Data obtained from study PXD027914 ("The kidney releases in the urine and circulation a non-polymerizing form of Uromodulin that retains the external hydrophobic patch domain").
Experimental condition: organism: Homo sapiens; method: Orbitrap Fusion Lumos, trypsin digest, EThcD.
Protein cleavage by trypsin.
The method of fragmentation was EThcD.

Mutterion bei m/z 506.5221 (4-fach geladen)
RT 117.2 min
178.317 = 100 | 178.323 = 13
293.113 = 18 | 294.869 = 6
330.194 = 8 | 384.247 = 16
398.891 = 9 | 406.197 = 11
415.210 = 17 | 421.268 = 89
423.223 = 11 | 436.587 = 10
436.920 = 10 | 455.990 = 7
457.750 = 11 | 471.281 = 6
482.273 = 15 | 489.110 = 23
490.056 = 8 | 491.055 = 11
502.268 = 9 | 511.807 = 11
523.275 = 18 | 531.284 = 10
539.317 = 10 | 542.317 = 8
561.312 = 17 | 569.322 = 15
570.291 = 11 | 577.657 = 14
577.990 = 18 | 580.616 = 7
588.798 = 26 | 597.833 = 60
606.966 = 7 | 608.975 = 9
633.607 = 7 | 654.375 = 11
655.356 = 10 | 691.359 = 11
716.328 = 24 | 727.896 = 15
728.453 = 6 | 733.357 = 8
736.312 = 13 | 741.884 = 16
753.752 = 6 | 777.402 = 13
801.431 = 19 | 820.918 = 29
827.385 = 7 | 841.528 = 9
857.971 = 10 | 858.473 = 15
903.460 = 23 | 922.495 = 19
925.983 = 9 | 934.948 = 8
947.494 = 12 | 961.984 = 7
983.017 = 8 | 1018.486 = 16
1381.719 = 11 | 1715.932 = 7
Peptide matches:
1) YELFYLGDLLHTASRPK [99%]
Formula: C95H143N23O26; Theoretical neutral mass: 2022.0575 Da; Precursor mass error: +0.9 ppm; Share of listed intensity explained: 51%; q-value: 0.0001; Measured neutral mass: 2022.059 Da; Stretches of unproven order: L9-H11, R15-P16
Ion assignments: 330.194 is y6 2+, 511.807 is y9 2+ +LLH, 569.322 is y10 2+ +D, 597.833 is y11 2+ +G, 398.891 is y11 3+, 654.375 is y12 2+ +L, 436.587 is y12 3+, 577.657 is y15 3+ +LFY, 384.247 is z3 +RPK, 471.281 is z4 +S, 542.317 is z5 +A, 561.312 is z10 2+, 727.896 is z13 2+ +YLG, 801.431 is z14 2+ +F, 857.971 is z15 2+ +L, 922.495 is z16 2+ +E, 293.113 is b2 +YE, 406.197 is b3 +L, 716.328 is b5 +FY, 423.223 is c3 +YEL, 570.291 is c4 +F, 733.357 is c5 +Y, 903.460 is c7 +LG, 1018.486 is c8 +D, 1381.719 is c11 +LLH, 691.359 is c11 2+, 741.884 is c12 2+ +T, 777.402 is c13 2+ +A, 820.918 is c14 2+ +S, 947.494 is c16 2+ +RP, 502.268 is p-NH3 4+, 436.920 is y12 3+ iso1, 577.990 is y15 3+ iso1, 858.473 is z15 2+ iso1